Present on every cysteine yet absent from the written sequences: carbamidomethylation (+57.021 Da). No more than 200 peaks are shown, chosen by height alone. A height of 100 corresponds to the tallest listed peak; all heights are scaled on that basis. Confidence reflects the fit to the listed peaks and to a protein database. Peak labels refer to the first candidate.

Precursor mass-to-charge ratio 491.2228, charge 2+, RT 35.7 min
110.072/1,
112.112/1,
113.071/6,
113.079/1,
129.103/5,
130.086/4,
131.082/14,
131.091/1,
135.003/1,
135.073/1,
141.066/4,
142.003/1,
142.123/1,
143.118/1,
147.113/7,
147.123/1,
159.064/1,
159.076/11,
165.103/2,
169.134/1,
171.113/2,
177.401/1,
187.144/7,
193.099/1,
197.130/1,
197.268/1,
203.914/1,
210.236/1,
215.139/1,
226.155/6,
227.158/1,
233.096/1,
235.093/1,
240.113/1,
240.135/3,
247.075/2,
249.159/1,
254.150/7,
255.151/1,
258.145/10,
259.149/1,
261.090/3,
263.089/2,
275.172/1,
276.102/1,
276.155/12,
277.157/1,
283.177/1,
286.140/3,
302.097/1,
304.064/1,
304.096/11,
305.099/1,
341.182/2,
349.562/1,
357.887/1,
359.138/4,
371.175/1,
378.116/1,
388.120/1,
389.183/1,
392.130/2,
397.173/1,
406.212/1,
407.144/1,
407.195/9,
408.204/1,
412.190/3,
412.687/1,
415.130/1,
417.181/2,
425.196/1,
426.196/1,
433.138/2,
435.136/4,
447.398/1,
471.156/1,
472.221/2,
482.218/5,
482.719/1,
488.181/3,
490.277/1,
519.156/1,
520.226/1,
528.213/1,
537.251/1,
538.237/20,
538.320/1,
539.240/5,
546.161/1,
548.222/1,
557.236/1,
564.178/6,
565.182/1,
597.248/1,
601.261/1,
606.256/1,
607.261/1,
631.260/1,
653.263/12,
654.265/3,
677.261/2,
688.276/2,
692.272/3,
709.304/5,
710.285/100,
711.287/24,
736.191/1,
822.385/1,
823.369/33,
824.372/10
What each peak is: y1-H2O (129.103); y1-NH3 (130.086); a2 (131.082); y1-NH3 iso1 (131.091); b2-H2O (141.066); internal-IG-CO (143.118); y1 (147.113); b2 (159.076); internal-IG (171.113); internal-TI-CO (187.144); internal-TI-H2O (197.130); internal-TI (215.139); internal-MQ[Deamidated]-CO (233.096); internal-MM-CO (235.093); internal-DM (247.075); b3-H2O (254.150); b3-H2O iso1 (255.151); y2-H2O (258.145); y2-H2O iso1 (259.149); internal-MQ[Deamidated] (261.090); internal-MM (263.089); y2 (276.155); y2 iso1 (277.157); internal-IGD (286.140); internal-GDM (304.096); internal-GDM iso1 (305.099); internal-DMM (378.116); y3-H2O (389.183); internal-MMQ[Deamidated] (392.130); y3 (407.195); y7++ (412.190); internal-IGDM (417.181); b5-H2O (426.196); internal-GDMM (435.136); p-H2O++ (482.218); p-H2O++ iso1 (482.719); y4-H2O (520.226); y4 (538.237); y4 iso1 (539.240); b6-H2O (557.236); y5 (653.263); y5 iso1 (654.265); b7-H2O (688.276); y6-H2O (692.272); y6 (710.285); y6 iso1 (711.287); y7 (823.369); y7 iso1 (824.372)
Candidate: GTIGDMMQ[Deamidated]K (99%)
Molecular formula: C39H68N10O15S2
Calculated mass: 980.4307 Da
Mass error: +0.3 ppm
Explained intensity: 83%
Bonds covered: 7 of 8
Protein's organism: Homo sapiens
Measured neutral mass: 980.431 Da
Order taken from the database: G1-T2

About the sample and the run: Origin (species): Homo sapiens. Digestion was done with trypsin. Fragmentation was done with HCD.